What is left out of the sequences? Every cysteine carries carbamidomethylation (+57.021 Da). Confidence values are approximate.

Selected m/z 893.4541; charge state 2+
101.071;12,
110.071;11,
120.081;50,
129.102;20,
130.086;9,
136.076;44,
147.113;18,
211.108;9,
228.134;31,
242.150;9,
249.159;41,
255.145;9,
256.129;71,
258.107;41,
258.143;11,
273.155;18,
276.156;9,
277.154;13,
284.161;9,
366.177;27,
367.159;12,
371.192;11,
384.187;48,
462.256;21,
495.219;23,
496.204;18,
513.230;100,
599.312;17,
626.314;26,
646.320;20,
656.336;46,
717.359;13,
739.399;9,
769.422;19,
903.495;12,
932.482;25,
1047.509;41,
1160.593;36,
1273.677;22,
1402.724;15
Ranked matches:
  (fo)-NLQELLDYIGHSVEK | moderate
  (fo)-NLQEILDYIGHSVEK | very low
Mass alone cannot separate the I and L versions.
Neutral mass: 1784.894 Da
Interpreted peaks (first sequence): 147.113 is y1+ | 276.156 is y2+ | 462.256 is y4+ | 599.312 is y5+ | 656.336 is y6+ | 769.422 is y7+ | 932.482 is y8+ | 1047.509 is y9+ | 1160.593 is y10+ | 1273.677 is y11+ | 1402.724 is y12+ | 256.129 is b2+ | 384.187 is b3+ | 513.230 is b4+ | 626.314 is b5+ | 739.399 is b6+ | 129.102 is y1-H2O+ | 130.086 is y1-NH3+ | 258.143 is y2-H2O+ | 366.177 is b3-H2O+ | 367.159 is b3-NH3+ | 495.219 is b4-H2O+ | 496.204 is b4-NH3+ | 228.134 is a2+ | 242.150 is int(LQ) | 249.159 is int(YI-CO) | 258.107 is int(QE) | 277.154 is int(YI) | 371.192 is int(LQE) | 101.071 is imm Q | 110.071 is imm H | 136.076 is imm Y

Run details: Taxon: Mus musculus. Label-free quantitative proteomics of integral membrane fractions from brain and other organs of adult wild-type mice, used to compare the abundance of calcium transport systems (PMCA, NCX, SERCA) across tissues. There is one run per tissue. Conditions of this sample: genotype: wild type; material: lung; extract: integral membrane fraction (carbonate-extracted); time: adult. enzyme=trypsin.